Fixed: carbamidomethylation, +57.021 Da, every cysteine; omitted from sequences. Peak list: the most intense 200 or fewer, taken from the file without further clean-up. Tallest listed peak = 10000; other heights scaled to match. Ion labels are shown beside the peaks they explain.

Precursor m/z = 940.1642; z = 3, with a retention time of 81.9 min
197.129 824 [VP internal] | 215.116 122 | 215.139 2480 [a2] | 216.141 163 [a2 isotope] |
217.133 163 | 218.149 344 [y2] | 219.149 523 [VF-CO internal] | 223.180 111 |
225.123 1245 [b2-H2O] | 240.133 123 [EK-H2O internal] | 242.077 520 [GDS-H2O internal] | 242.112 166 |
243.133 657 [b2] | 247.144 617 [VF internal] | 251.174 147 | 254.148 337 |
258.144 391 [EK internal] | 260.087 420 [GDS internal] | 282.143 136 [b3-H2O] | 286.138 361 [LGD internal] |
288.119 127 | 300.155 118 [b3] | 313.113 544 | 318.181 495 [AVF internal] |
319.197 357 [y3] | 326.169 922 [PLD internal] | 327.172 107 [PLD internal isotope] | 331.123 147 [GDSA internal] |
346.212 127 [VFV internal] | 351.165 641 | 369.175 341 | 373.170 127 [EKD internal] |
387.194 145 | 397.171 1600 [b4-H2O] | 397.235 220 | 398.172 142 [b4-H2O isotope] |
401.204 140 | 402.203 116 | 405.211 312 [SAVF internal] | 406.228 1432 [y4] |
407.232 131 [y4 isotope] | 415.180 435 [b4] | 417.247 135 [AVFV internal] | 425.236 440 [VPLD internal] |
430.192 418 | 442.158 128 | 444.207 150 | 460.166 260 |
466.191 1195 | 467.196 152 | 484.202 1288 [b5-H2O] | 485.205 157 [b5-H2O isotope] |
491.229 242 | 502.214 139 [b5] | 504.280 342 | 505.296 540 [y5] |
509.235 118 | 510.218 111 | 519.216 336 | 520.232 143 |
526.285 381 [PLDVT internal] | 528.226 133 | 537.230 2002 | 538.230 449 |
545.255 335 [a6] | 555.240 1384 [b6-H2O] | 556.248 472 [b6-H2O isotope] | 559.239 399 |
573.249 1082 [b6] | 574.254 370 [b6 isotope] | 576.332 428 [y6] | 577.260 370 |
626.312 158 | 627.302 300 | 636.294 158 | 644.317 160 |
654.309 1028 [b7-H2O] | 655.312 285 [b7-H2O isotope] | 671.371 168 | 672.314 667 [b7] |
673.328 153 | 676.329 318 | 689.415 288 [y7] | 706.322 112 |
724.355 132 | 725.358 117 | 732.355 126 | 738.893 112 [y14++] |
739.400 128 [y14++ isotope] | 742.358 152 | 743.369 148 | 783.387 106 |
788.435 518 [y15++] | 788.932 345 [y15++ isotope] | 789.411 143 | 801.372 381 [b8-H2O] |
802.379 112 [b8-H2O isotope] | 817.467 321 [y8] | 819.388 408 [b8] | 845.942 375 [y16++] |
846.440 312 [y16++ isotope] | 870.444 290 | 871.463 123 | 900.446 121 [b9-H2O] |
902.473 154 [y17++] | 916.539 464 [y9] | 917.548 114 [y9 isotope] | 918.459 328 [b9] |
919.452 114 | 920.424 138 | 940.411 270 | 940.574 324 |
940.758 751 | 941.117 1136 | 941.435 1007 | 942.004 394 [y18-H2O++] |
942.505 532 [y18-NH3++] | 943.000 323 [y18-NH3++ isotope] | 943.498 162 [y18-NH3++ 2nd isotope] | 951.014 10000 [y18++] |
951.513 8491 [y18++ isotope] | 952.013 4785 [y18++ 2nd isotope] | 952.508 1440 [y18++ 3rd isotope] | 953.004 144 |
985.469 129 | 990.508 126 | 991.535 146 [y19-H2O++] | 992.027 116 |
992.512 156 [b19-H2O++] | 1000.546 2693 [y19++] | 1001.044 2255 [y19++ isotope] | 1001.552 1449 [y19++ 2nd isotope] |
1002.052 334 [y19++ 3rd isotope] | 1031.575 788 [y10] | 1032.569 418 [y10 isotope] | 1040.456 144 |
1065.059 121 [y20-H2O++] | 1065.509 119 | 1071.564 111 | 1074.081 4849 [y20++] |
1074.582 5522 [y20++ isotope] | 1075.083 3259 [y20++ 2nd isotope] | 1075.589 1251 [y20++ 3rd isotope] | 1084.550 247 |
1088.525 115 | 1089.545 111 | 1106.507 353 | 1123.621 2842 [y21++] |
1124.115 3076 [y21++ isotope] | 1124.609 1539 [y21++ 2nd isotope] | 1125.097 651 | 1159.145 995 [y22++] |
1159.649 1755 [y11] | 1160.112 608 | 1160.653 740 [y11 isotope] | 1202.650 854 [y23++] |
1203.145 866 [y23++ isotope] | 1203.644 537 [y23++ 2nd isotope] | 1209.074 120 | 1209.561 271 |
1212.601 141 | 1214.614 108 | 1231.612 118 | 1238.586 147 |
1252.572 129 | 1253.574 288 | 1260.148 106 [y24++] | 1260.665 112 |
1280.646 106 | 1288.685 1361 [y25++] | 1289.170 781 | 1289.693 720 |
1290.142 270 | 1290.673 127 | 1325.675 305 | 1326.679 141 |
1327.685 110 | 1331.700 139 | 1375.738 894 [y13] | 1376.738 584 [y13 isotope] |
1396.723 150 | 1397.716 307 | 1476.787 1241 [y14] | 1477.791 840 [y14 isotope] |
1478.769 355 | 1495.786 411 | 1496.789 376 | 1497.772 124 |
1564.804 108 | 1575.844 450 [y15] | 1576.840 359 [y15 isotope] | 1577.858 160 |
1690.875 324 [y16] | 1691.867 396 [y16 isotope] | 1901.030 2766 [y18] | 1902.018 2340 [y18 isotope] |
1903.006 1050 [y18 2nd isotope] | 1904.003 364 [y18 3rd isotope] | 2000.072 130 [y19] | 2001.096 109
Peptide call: ELGDSAVFVPLDVTSEKDVQLAVSTAK
Match confidence: 0.99
PTMs: none; Molecular formula: C124H204N30O44; Bonds covered: 23 of 26; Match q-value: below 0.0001; Protein match: 3-hydroxyacyl-CoA dehydrogenase type-2 (100114736, A0A7M7G9I7); Protein positions: 47-73; Organism: Nasonia vitripennis; Residues whose order the peaks leave open: E1-L2, S15-E16, A26-K27

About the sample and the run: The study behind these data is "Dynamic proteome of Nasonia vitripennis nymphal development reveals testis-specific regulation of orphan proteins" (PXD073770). This one is from Nasonia vitripennis. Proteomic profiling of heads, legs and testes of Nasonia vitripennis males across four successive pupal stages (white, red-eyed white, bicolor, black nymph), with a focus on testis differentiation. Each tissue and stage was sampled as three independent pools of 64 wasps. Protease for the digest: trypsin. The mass spectrometer was Q Exactive HF.